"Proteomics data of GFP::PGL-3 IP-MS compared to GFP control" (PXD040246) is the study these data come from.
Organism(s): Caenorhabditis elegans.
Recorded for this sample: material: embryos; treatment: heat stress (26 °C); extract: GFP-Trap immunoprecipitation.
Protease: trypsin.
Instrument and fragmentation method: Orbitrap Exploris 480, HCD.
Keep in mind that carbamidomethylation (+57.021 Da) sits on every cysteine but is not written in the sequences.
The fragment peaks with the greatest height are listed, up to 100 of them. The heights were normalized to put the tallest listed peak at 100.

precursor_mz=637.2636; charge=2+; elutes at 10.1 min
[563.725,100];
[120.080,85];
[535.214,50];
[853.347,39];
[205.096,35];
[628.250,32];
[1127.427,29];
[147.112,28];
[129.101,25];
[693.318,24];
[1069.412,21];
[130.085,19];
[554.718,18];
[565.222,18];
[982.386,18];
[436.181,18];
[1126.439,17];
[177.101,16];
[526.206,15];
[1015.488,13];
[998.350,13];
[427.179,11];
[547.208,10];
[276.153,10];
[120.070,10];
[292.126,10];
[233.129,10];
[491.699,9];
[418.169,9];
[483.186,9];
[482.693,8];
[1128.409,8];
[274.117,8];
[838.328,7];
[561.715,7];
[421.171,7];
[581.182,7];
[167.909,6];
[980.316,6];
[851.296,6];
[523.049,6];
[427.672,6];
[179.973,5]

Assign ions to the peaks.
147.112 -> y(1); 276.153 -> y(2); 436.181 -> y(3); 565.222 -> y(4); 693.318 -> y(5); 853.347 -> y(6); 427.179 -> y(6)^2+; 982.386 -> y(7); 491.699 -> y(7)^2+; 1069.412 -> y(8); 535.214 -> y(8)^2+; 1126.439 -> y(9); 563.725 -> y(9)^2+; 205.096 -> b(2); 292.126 -> b(3); 421.171 -> b(4); 838.328 -> b(7); 998.350 -> b(8); 129.101 -> y(1)-H2O; 130.085 -> y(1)-NH3; 418.169 -> y(3)-H2O; 547.208 -> y(4)-H2O; 482.693 -> y(7)-H2O^2+; 483.186 -> y(7)-NH3^2+; 526.206 -> y(8)-H2O^2+; 554.718 -> y(9)-H2O^2+; 274.117 -> b(3)-H2O; 177.101 -> a(2); 628.250 -> prec-H2O^2+; 120.080 -> immonium F

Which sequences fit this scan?
FGSECKECEK - 0.99

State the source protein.
Vitellogenin-3 (vit-3, Q9N4J2), residues 218 to 227 (shared; other genes: 2).